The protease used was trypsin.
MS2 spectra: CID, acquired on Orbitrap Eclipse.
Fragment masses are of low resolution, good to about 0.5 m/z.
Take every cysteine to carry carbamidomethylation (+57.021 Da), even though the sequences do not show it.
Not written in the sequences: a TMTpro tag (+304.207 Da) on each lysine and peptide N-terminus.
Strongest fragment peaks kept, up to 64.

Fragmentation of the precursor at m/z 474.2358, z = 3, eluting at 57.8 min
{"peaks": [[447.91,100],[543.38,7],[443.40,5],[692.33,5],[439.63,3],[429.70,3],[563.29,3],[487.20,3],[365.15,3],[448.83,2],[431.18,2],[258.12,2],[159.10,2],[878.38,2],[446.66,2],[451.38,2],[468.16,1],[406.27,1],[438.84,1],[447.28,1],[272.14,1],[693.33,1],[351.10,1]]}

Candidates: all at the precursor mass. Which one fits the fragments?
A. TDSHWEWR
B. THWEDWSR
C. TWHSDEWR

Result: B, THWEDWSR.

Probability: 99%
Annotation: 543.38 (b2); 692.33 (y5); 439.63 (y6(2+)); 429.70 (b4(2+)); 563.29 (y4); 487.20 (b5(2+)); 365.15 (b3(2+)); 159.10 (Imm-W); 878.38 (y6); 406.27 (b1); 693.33 (y5+i)